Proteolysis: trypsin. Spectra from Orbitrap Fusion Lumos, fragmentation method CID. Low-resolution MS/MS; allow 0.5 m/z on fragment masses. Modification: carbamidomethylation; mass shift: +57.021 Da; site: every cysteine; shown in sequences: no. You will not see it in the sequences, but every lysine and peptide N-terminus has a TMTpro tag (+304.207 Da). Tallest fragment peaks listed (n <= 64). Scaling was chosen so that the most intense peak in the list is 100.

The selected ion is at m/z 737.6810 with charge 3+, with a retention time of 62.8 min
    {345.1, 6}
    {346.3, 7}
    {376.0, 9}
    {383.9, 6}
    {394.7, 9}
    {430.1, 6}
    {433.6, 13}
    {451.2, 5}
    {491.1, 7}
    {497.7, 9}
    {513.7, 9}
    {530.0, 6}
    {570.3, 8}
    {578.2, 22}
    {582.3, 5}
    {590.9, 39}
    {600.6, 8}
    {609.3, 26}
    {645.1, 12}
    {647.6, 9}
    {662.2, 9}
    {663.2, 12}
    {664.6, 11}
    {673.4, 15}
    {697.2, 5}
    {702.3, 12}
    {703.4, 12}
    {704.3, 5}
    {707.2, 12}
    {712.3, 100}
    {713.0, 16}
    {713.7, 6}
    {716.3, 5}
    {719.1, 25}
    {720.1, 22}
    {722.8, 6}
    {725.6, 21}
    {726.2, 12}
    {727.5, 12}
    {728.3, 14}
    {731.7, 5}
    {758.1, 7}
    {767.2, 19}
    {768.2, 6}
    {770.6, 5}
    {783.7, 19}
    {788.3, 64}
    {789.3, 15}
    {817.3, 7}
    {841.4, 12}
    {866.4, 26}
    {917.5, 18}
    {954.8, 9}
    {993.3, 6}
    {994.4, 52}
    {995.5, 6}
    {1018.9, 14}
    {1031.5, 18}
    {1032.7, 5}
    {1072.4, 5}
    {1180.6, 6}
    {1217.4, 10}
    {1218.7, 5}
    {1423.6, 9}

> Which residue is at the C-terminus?
R, that is, arginine.

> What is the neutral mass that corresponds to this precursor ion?
The value is 2210.021 Da, the product of (m/z − 1.00728) and 3.

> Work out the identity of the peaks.
  376.0 y(4)
  491.1 y(5) +D
  578.2 y(6) +S
  346.3 y(7)++ +I
  788.3 y(8) +P
  394.7 y(8)++
  917.5 y(9) +E
  1031.5 y(10) +N
  1217.4 y(11) +W
  609.3 y(11)++
  673.4 y(12)++ +Q
  722.8 y(13)++ +V
  767.2 b(4)
  866.4 b(5) +V
  994.4 b(6) +Q
  1180.6 b(7) +W
  590.9 b(7)++
  647.6 b(8)++ +N
  1423.6 b(9) +E
  712.3 b(9)++
  817.3 b(11)++ +PI
  1018.9 b(16)++
  731.7 p-H2O+++
  768.2 b(4) isotope
  789.3 y(8) isotope
  995.5 b(6) isotope
  1032.7 y(10) isotope

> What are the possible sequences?
  DSMEVQWNEPISDGGSR (99%)